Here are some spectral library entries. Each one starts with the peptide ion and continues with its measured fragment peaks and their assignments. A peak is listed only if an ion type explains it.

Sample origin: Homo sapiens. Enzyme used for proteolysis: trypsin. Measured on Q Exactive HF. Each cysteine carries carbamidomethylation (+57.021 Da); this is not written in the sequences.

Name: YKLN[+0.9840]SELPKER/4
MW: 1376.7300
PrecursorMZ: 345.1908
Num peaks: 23
112.0872 5 imm R-NH3
136.0762 94 imm Y
158.0932 5 y_1-NH3+
175.1196 69 y_1+
260.6436 7 b_4++
265.1591 34 y_4++
275.1398 5 b_2-NH3+
292.1660 8 b_2+
304.1637 10 y_2+
312.6967 5 y_5-H2O++
314.1011 8 internal-N[+0.9840]SE-H2O
321.7020 14 y_5++
332.1088 8 internal-N[+0.9840]SE
357.2154 15 internal-KLN[+0.9840]
377.2166 5 y_6-H2O++
429.7394 22 y_7++
432.2583 18 y_3+
487.2532 15 y_8++
512.2823 6 y_4-NH3+
529.3116 100 y_4+
543.7991 6 y_9++
642.3958 18 y_5+
771.4440 5 y_6+
Confidence: 99%

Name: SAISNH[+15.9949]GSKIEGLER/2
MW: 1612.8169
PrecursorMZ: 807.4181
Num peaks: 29
110.0717 21 imm H
131.0824 7 a_2+
159.0772 13 b_2+
175.1198 43 y_1+
201.1248 7 internal-IS
202.0837 7 internal-SN
272.1622 11 b_3+
304.1651 6 y_2+
355.1352 8 internal-SNH[+15.9949]
474.2699 24 y_4+
562.7937 6 y_10-NH3++
603.3143 29 y_5+
628.3275 10 y_11++
662.8383 8 y_12-H2O++
663.3318 14 y_12-NH3++
671.8414 100 y_12++
716.3970 26 y_6+
719.3739 10 y_13-H2O++
728.3827 36 y_13++
763.9034 7 y_14++
798.4099 10 prec-H2O++
798.9075 15 prec-NH3++
844.4885 10 y_7+
988.5473 23 y_9+
1124.5734 21 y_10-NH3+
1141.5930 11 y_10+
1255.6498 12 y_11+
1325.6562 6 y_12-NH3+
1342.6757 43 y_12+
Confidence: 90%